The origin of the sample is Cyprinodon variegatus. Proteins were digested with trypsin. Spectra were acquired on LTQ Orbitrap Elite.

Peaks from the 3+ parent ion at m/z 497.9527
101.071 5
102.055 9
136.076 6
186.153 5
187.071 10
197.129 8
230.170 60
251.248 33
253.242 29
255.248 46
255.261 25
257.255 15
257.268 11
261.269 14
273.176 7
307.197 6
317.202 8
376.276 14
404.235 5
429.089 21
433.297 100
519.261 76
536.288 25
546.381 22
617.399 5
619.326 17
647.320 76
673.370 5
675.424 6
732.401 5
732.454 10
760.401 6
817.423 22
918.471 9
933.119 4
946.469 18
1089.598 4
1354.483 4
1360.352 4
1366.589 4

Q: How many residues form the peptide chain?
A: It has 10 residues.

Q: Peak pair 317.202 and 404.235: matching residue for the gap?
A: The two peaks differ by 87.033; this matches serine (S), residue mass 87.032.

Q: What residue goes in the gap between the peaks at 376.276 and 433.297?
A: Subtraction gives 57.021, which matches the residue mass of glycine (G) (57.021).

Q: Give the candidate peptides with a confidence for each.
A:
1. [TMT6plex]-SSDQLGELGK[TMT6plex] (firm)

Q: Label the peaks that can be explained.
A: 101.071 imm(Q); 102.055 imm(E); 187.071 internal-GE; 230.170 tag ion; 317.202 b1; 376.276 y1; 404.235 b2; 433.297 y2; 519.261 b3; 546.381 y3; 619.326 a4; 647.320 b4; 675.424 y4; 760.401 b5; 817.423 b6; 918.471 a7; 946.469 b7

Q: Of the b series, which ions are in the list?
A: b1, b2, b3, b4, b5, b6 and b7.

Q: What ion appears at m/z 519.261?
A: At m/z 519.261 the ion is b3, which denotes the first 3 residues (SSD), charge 1+.

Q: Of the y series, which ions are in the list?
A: y1, y2, y3 and y4.

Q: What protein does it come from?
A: ATPase inhibitor, mitochondrial (A0A3Q2D9N0), residues 21 to 30.